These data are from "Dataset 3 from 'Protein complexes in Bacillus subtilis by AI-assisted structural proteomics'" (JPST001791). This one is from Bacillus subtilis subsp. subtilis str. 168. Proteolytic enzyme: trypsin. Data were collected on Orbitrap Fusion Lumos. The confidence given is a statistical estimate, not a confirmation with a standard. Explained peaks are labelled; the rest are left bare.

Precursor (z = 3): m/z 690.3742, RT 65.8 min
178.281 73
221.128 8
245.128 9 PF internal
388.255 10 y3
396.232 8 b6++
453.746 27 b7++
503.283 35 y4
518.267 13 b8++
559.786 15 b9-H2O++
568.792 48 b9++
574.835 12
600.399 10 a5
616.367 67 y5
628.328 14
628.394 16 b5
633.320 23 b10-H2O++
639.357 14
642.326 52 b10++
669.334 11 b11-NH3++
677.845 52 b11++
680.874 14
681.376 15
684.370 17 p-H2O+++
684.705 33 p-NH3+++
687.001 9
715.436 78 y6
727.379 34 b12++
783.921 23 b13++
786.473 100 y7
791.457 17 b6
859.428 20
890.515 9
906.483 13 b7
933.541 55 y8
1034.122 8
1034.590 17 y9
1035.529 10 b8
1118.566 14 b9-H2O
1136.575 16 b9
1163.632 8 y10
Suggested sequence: KRPFVYDETFAVLDQLK
Estimated confidence: 0.99
Chemical formula: C97H149N23O27 | Theoretical neutral mass: 2068.0993 Da | Mass error: +0.7 ppm | Share of listed intensity explained: 81% | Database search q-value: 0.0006